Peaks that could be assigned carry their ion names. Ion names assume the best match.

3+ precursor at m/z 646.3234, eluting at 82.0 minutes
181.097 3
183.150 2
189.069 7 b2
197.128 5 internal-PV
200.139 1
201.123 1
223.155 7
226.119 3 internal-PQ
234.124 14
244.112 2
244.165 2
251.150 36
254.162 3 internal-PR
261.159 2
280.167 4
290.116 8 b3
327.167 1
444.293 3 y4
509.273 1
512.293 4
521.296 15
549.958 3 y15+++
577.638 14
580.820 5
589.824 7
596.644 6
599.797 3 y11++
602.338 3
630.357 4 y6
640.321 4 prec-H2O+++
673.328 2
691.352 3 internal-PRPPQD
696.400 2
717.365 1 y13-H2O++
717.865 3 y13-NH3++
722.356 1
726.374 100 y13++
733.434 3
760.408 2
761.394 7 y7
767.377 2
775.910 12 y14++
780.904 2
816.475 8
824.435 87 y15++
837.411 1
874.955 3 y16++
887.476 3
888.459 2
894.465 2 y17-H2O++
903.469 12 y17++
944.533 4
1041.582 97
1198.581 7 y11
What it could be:
1. MGTPVPRPPQDMGQ[Deamidated]IGVR: 0.90
Modifications: deamidation on Q14
Elemental formula: C82H137N25O25S2
Calculated mass: 1935.9659 Da
Matched intensity: 52%
Neutral mass: 1935.948 Da

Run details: Sample from Homo sapiens. Experimental condition: run type: fraction series; material: cell lysate tryptic digest; method: 2D SCX-RP UHPLC-MS/MS, long gradients; fraction: SCX 500 mM salt step. The protein sample was treated with trypsin for digestion. Frag. method: HCD.